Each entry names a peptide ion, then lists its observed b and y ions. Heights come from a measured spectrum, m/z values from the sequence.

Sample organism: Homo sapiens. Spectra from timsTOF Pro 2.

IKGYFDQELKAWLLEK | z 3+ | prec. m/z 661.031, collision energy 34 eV
  (389.239 96) y3
  (502.324 86) y4
  (688.403 72) y5
  (759.440 70) y6
  (853.469 25) b14^2
  (870.454 42) y14^2
  (887.535 100) y7
  (1372.747 23) y11

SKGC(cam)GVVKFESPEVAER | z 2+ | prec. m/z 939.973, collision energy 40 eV
  (375.199 40) y3
  (474.267 19) y4
  (490.208 32) b5
  (589.276 46) b6
  (688.345 17) b7
  (700.362 57) y6
  (787.394 100) y7
  (916.437 16) y8
  (963.508 38) b9
  (1063.505 68) y9
  (1191.600 17) y10

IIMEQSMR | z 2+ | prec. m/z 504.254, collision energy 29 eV
  (393.191 11) y3
  (521.250 16) y4
  (650.293 46) y5
  (702.349 12) b6
  (781.333 100) y6
  (894.417 67) y7

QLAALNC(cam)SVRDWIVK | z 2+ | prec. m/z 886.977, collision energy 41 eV
  (242.150 100) b2
  (497.308 61) b5
  (545.345 82) y4
  (1228.610 36) b11
  (1276.647 10) y10
  (1389.731 11) y11
  (1460.768 20) y12
  (1527.774 23) b13

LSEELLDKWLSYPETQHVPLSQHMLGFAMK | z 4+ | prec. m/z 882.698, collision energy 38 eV
  (459.209 58) b4
  (496.259 41) y4
  (553.280 14) y5
  (557.793 70) b9^2
  (572.293 100) b5
  (666.364 17) y6
  (680.349 68) y12^2
  (797.405 17) y7
  (798.413 41) y14^2
  (862.442 84) y15^2
  (928.499 72) b8
  (934.464 61) y8
  (977.487 14) y17^2
  (1026.014 36) y18^2
  (1062.522 19) y9
  (1114.578 14) b9
  (1133.573 30) b19^2
  (1151.061 97) y20^2
  (1190.115 65) b20^2
  (1300.643 17) y22^2
  (1359.691 75) y12
  (1364.691 67) y23^2
  (1477.757 19) b12
  (1478.746 45) y25^2

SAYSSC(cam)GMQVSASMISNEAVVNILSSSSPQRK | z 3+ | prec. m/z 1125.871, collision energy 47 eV
  (322.140 93) b3
  (409.172 95) b4
  (496.204 95) b5
  (528.325 71) y4
  (615.357 18) y5
  (702.389 78) y6
  (713.256 36) b7
  (844.296 40) b8
  (876.453 51) y8
  (908.482 18) y17^2
  (972.355 100) b9
  (989.537 36) y9
  (1071.423 42) b10
  (1074.060 62) y20^2
  (1109.578 40) y21^2
  (1153.094 91) y22^2
  (1158.455 44) b11
  (1202.629 95) y23^2
  (1216.664 40) y11
  (1229.493 76) b12
  (1266.658 49) y24^2
  (1332.178 42) y25^2
  (1440.704 18) y27^2
  (1484.220 40) y28^2
  (1527.736 45) y29^2